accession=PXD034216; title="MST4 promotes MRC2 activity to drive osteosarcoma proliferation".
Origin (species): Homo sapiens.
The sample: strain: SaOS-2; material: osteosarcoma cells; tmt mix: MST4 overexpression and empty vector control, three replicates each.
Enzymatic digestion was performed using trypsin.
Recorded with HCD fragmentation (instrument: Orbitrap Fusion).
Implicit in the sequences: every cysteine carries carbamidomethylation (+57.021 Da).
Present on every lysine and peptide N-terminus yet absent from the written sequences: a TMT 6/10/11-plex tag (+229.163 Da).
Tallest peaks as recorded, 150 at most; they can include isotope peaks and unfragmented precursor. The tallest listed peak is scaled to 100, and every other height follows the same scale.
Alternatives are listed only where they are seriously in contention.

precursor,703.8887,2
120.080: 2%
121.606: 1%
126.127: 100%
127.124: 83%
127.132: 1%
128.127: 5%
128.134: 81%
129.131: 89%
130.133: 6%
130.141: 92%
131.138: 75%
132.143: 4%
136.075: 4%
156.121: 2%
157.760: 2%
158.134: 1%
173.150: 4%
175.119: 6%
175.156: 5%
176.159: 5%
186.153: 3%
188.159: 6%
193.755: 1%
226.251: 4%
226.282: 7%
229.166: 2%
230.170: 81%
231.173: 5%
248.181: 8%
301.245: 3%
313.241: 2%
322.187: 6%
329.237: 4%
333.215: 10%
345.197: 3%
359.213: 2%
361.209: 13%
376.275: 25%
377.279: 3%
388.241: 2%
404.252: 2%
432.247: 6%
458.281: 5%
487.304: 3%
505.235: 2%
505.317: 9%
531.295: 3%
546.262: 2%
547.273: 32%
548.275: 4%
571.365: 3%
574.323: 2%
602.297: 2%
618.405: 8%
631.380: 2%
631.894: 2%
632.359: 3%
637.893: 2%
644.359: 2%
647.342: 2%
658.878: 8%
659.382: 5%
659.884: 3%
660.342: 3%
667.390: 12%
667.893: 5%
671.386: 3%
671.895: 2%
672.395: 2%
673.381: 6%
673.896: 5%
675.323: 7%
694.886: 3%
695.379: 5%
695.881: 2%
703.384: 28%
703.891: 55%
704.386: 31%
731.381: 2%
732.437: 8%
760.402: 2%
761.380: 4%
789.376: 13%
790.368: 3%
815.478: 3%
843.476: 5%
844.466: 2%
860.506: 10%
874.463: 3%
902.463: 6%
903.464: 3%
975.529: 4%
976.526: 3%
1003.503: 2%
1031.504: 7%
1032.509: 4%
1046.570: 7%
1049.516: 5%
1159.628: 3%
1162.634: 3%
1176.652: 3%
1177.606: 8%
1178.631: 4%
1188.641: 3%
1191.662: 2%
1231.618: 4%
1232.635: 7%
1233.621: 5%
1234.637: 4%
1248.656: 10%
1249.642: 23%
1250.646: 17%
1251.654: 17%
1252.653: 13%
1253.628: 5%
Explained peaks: 376.275 (y_1), 505.317 (y_2), 618.405 (y_3), 732.437 (y_4), 860.506 (y_5), 975.529 (y_6), 1046.570 (y_7), 361.209 (b_1), 432.247 (b_2), 547.273 (b_3), 675.323 (b_4), 789.376 (b_5), 902.463 (b_6), 1031.504 (b_7), 487.304 (y_2-18), 843.476 (y_5-17), 333.215 (a_1), 404.252 (a_2), 647.342 (a_4), 761.380 (a_5), 874.463 (a_6), 1003.503 (a_7), 694.886 (precursor-18^2), 695.379 (precursor-17^2), 703.891 (precursor^2), 230.170 (tag ion), 126.127 (reporter), 127.124 (reporter), 127.132 (reporter), 128.127 (reporter), 128.134 (reporter), 129.131 (reporter), 130.133 (reporter), 130.141 (reporter), 131.138 (reporter), 132.143 (reporter M+1), 231.173 (tag ion M+1), 377.279 (y_1 M+1), 548.275 (b_3 M+1), 695.881 (precursor-17^2 M+1), 704.386 (precursor^2 M+1), 903.464 (b_6 M+1), 976.526 (y_6 M+1), 1032.509 (b_7 M+1)
Proposed peptide: MADQNLEK (prob. 0.99)
Elemental formula: C54[13C]8H105N13[15N]2O19S
Bonds covered: 7 of 7
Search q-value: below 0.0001
Protein match: Vesicle transport protein USE1 (USE1, Q9NZ43)
Residues: 207-214